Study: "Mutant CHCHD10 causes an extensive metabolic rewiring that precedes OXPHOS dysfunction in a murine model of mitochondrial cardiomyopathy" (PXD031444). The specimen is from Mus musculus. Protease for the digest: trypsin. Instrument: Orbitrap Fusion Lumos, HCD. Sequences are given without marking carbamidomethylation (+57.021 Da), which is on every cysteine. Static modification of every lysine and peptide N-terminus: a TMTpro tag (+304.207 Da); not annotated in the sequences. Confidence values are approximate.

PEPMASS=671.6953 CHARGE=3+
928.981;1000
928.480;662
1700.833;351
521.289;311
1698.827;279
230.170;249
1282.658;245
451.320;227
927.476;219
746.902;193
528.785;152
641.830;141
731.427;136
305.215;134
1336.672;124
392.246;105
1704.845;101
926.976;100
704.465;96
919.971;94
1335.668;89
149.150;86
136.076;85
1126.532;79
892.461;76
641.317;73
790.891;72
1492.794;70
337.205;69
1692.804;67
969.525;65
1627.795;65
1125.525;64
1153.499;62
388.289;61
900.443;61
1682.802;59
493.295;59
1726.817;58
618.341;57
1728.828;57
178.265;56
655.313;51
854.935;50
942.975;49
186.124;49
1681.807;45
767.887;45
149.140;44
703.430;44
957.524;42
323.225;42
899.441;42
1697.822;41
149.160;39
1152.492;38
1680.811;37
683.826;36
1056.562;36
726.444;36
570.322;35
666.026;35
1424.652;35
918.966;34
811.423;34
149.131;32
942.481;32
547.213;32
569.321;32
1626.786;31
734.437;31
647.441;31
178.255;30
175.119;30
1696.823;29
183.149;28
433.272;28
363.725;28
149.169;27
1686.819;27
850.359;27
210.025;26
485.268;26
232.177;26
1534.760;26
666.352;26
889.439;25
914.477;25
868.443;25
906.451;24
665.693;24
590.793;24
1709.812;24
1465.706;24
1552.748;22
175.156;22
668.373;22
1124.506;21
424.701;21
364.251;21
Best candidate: SEPIPESNEGPVK plus a sodium ion in place of a proton (+21.982 Da), site not determined
ID confidence: probable, 90%
Protein: Protein disulfide-isomerase A3 (Pdia3, P27773) | Location: 367-379 | Organism: Mus musculus
Ion assignments:
| m/z | ion |
|---|---|
| 305.215 | intact tag |
| 364.251 | a1 |
| 392.246 | b1 |
| 451.320 | y1 |
| 485.268 | y6++ |
| 493.295 | a2 |
| 521.289 | b2 |
| 528.785 | y7++ |
| 618.341 | b3 |
| 641.830 | y9++ |
| 647.441 | y3 |
| 665.693 | prec-H2O+++ |
| 666.026 | prec-NH3+++ |
| 703.430 | a4 |
| 704.465 | y4 |
| 731.427 | b4 |
| 746.902 | y11++ |
| 811.423 | y12++ |
| 957.524 | b6 |
| 969.525 | y6 |
| 1056.562 | y7 |
| 1282.658 | y9 |
| 1492.794 | y11 |